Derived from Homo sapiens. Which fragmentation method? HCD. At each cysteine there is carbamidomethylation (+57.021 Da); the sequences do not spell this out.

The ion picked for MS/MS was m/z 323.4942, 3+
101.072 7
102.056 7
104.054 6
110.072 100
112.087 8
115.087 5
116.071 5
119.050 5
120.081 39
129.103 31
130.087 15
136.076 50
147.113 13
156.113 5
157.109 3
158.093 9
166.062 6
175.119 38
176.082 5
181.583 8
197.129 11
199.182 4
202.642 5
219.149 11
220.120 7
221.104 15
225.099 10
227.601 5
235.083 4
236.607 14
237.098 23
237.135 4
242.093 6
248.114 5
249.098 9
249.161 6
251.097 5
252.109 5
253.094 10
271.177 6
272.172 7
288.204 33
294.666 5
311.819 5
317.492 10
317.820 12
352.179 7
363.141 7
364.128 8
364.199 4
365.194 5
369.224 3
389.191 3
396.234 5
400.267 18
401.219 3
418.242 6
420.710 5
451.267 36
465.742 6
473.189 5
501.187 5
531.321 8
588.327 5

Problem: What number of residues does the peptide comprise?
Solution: Its length is 7 residues.

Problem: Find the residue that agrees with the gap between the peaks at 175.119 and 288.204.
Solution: Taking the difference yields 113.085, in agreement with leucine or isoleucine (L/I), residue mass 113.084.

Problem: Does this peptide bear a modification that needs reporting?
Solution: No, there is none to report.

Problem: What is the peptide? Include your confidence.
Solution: QHDHYLR, 0.99

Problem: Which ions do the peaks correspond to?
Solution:
110.072,Imm-H
136.076,Imm-Y
175.119,y(1)
451.267,y(3)
288.204,y(2)
317.820,p-NH3^3
253.094,internal-HD
225.099,internal-HD-CO
317.492,p-H2O^3
249.098,b(2)-NH3
158.093,y(1)-NH3
112.087,Imm-R-NH3
364.128,b(3)-NH3
363.141,b(3)-H2O
352.179,y(5)^2
101.072,a(1)
271.177,y(2)-NH3
248.114,b(2)-H2O
251.097,b(4)-NH3^2
294.666,y(4)^2
588.327,y(4)
420.710,y(6)^2
501.187,b(4)-NH3
157.109,y(1)-H2O

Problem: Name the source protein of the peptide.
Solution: Tetratricopeptide repeat protein 17 (TTC17, Q96AE7), residues 368 to 374.

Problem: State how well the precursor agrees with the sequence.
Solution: Calculated m/z 323.4947 implies an error of -1.7 ppm.

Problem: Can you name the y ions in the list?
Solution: y1, y2, y3, y4, y5 and y6.

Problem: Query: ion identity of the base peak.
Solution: The ion observed at m/z 110.072 is Imm-H. It represents the immonium ion of histidine.